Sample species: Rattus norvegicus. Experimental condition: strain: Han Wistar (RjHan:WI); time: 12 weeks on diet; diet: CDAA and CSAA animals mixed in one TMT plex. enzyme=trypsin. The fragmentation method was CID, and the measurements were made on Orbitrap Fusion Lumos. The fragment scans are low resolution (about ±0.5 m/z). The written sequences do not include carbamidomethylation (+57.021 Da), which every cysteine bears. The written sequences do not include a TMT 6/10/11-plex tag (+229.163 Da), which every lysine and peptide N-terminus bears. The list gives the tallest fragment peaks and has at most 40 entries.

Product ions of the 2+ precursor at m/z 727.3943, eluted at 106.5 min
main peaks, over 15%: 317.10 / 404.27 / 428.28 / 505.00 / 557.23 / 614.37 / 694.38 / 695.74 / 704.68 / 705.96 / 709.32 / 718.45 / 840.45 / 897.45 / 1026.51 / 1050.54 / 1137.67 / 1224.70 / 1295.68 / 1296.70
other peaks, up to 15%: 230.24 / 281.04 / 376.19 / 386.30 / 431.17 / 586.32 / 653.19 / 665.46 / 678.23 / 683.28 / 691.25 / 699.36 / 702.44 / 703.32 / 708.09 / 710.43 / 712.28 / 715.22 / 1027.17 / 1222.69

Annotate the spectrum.
428.28  y4+
557.23  y5+
840.45  y8+
1050.54  y10+
1137.67  y11+
317.10  b1+
404.27  b2+
614.37  b4+
897.45  b7+
1026.51  b8+
1222.69  b10+
386.30  b2-H2O+
694.38  b5-NH3+
376.19  a2+
586.32  a4+
718.45  p-H2O++

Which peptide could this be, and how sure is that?
SSPLPGEEPVGR
Conf.: 99%

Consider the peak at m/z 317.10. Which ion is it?
The peak at m/z 317.10 is the ion b1+, which here means the first residue (S), charge 1+.

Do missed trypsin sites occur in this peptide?
None.